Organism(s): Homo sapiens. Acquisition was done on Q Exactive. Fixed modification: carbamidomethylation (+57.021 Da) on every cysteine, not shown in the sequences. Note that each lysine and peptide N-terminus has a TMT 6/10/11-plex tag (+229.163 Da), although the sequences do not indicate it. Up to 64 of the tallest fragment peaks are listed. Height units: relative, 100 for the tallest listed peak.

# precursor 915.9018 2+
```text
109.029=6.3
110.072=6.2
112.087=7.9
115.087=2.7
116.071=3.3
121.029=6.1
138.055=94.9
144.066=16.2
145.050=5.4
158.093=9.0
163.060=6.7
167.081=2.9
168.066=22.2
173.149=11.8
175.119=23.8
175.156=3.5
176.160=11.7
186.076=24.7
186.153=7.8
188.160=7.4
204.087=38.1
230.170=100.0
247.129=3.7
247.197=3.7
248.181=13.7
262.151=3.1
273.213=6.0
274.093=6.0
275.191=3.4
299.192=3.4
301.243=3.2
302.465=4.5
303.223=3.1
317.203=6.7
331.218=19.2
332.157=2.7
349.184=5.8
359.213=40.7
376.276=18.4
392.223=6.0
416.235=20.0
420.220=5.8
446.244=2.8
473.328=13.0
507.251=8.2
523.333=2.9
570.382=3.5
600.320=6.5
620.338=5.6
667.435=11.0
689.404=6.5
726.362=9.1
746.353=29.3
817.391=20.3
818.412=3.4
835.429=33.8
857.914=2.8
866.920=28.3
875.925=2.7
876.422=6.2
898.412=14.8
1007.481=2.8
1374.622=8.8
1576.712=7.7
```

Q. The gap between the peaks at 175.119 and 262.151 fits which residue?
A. The distance between the peaks is 87.032, which fits the residue mass of serine (S), 87.032.

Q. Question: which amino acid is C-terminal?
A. R (arginine).

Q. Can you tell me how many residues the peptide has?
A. The peptide is 16 residues long.

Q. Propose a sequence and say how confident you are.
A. EGPSGS[Phospho]GDSQLSASSR
Probability: 85%
Other contenders: n/a

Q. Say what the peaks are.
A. 112.087 (imm R-NH3), 158.093 (y1-NH3), 175.119 (y1), 230.170 (cleaved tag), 262.151 (y2), 331.218 (a1), 332.157 (y3-NH3), 349.184 (y3), 359.213 (b1), 416.235 (b2), 420.220 (y4), 507.251 (y5), 600.320 (b4), 620.338 (y6), 726.362 (b6-H3PO4), 835.429 (y8), 866.920 (precursor-H3PO4^2), 898.412 (b8-H3PO4), 1007.481 (y10), 1374.622 (y15-H3PO4)